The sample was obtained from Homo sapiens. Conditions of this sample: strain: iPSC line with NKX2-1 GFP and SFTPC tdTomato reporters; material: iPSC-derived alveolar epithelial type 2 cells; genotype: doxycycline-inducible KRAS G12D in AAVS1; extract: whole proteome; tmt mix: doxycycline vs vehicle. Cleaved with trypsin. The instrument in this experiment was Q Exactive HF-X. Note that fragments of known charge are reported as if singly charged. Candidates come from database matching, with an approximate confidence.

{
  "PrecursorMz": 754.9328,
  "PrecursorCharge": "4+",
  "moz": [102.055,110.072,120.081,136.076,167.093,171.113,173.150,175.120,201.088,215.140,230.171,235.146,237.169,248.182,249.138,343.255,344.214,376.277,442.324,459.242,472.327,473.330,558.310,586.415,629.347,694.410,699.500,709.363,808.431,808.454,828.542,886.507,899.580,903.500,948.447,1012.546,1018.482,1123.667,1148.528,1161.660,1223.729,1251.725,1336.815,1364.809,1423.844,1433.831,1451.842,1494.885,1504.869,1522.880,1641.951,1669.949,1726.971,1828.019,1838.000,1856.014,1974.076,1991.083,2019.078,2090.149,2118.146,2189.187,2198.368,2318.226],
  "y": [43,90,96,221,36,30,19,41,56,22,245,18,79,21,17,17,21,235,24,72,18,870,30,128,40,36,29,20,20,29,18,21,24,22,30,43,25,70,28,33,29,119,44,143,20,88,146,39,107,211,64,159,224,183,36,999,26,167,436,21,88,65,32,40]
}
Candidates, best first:
1. [TMT6plex]-NDVAHK[TMT6plex]QLSAFGEYVAEILPK[TMT6plex] (confidence 0.99)
Calculated mass: 3015.7002 Da
Precursor mass error: +0.6 ppm
Matched intensity: 91%
Bonds covered: 19 of 20
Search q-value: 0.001
Species: Homo sapiens
Precursor neutral mass: 3015.702 Da
Labelled peaks:
y1	376.28
y2	473.33
y2 2+	237.17
y3	586.42
y4	699.50
y5	828.54
y6	899.58
b1	344.21
b2	459.24
b3	558.31
b4	629.35
b6	1123.67
b7	1251.73
b8	1364.81
b9	1451.84
b10	1522.88
b11	1669.95
b12	1726.97
b13	1856.01
b14	2019.08
b15	2118.15
b16	2189.19
b17	2318.23
b9-H2O	1433.83
b10-H2O	1504.87
b13-H2O	1838.00
a7	1223.73
a8	1336.82
a9	1423.84
a10	1494.89
a11	1641.95
a13	1828.02
a14	1991.08
a15	2090.15
internal VA	171.11
internal AE	201.09
E immonium	102.06
H immonium	110.07
F immonium	120.08
Y immonium	136.08
intact tag	230.17